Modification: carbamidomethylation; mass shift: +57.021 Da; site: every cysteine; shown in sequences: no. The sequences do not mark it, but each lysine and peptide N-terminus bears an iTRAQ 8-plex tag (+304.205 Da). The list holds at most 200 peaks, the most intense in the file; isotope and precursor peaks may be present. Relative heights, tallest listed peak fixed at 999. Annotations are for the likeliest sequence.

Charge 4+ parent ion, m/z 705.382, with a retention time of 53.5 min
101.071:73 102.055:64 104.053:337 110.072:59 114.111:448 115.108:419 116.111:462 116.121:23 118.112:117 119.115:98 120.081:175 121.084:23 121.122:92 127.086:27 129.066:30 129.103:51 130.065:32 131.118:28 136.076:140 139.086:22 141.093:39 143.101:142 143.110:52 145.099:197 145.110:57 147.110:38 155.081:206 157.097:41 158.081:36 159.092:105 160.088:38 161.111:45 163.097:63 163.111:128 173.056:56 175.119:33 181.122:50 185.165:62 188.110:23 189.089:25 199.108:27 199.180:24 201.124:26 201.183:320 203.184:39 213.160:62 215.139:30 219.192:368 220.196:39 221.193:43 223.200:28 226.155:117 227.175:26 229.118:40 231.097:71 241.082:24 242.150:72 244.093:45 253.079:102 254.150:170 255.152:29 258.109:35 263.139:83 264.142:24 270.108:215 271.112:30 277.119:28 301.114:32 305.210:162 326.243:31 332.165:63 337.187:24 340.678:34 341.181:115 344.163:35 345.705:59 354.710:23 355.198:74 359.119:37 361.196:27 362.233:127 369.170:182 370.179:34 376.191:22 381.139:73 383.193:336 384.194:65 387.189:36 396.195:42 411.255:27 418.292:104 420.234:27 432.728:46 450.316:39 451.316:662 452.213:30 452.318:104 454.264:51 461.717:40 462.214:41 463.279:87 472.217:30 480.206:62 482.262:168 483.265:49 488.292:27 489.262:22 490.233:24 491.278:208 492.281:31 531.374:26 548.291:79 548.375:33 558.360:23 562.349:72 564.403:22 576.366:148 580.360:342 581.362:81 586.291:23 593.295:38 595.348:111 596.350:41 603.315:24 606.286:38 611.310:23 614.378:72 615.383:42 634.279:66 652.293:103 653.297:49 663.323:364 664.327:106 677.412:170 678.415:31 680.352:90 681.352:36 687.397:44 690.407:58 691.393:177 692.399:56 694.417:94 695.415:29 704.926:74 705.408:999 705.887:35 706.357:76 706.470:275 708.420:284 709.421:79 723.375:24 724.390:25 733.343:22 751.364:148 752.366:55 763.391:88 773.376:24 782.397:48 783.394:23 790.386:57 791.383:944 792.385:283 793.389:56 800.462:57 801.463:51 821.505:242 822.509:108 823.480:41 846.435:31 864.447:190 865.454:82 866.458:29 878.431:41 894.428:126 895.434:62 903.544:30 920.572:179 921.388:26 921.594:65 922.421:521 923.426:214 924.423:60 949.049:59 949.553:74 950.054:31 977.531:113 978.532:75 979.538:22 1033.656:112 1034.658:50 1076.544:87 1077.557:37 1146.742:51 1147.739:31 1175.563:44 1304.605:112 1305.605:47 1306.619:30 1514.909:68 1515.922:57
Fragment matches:
- 451.316: y1+ +K
- 580.360: y2+ +E
- 708.420: y3+ +Q
- 354.710: y3++
- 821.505: y4+ +L
- 411.255: y4++
- 920.572: y5+ +V
- 1033.656: y6+ +I
- 1146.742: y7+ +I
- 1514.909: y11+
- 949.049: y15++
- 362.233: b1+ +G
- 491.278: b2+ +E
- 548.291: b3+ +G
- 663.323: b4+ +D
- 791.383: b5+ +Q
- 922.421: b6+ +M
- 1175.563: b9+ +PGV
- 1304.605: b10+ +E
- 562.349: y2-H2O+
- 690.407: y3-H2O+
- 691.393: y3-NH3+
- 345.705: y3-H2O++
- 903.544: y5-NH3+
- 773.376: b5-H2O+
- 463.279: a2+
- 763.391: a5+
- 894.428: a6+
- 127.086: internal-PG-CO
- 129.103: internal-GV-CO
- 155.081: internal-PG
- 157.097: internal-GV
- 173.056: internal-GD
- 185.165: internal-VI-CO
- 199.180: internal-II-CO
- 201.124: internal-VE-CO
- 213.160: internal-VI
- 227.175: internal-II
- 229.118: internal-VE
- 242.150: internal-LQ
- 244.093: internal-DQ
- 254.150: internal-PGV
- 258.109: internal-QE
- 270.108: internal-PGD
- 301.114: internal-GDQ
- 326.243: internal-VII
- 383.193: internal-PGVE
- 482.262: internal-PGDVI
- 595.348: internal-PGDVII
- 101.071: imm Q
- 102.055: imm E
- 104.053: imm M
- 305.210: tag ion
- 114.111: reporter
- 115.108: reporter
- 116.111: reporter
- 116.121: reporter
- 118.112: reporter
- 119.115: reporter
- 121.122: reporter
- 255.152: internal-PGV isotope
- 271.112: internal-PGD isotope
- 384.194: internal-PGVE isotope
- 452.318: y1+ isotope
- 483.265: internal-PGDVI isotope
- 492.281: b2+ isotope
- 581.362: y2+ isotope
- 596.350: internal-PGDVII isotope
- 664.327: b4+ isotope
- 692.399: y3-NH3+ isotope
- 709.421: y3+ isotope
- 792.385: b5+ isotope
- 793.389: b5+ 2nd isotope
- 822.509: y4+ isotope
- 895.434: a6+ isotope
- 923.426: b6+ isotope
- 924.423: b6+ 2nd isotope
- 949.553: y15++ isotope
- 950.054: y15++ 2nd isotope
- 1034.658: y6+ isotope
- 1147.739: y7+ isotope
- 1305.605: b10+ isotope
- 1306.619: b10+ 2nd isotope
- 1515.922: y11+ isotope
Interpretation: GEGDQMPGVEPGDVIIVLQEK
Reliability: secure, 99%
Alternative assignments: none
Intensity explained: 57%; Cleavages seen: 15 of 20; Protein match: Chaperone DnaJ C-terminal domain-containing protein (C7M84_014857, A0A3R7LXF1); Residues: 11-31; Species: Penaeus vannamei; Measured neutral mass: 2817.499 Da

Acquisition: Taxon: Penaeus vannamei. Sample conditions: material: hepatopancreas; treatment: white spot syndrome virus infection; time: 12 h post infection. Protease for the digest: trypsin. Which instrument? Q Exactive HF.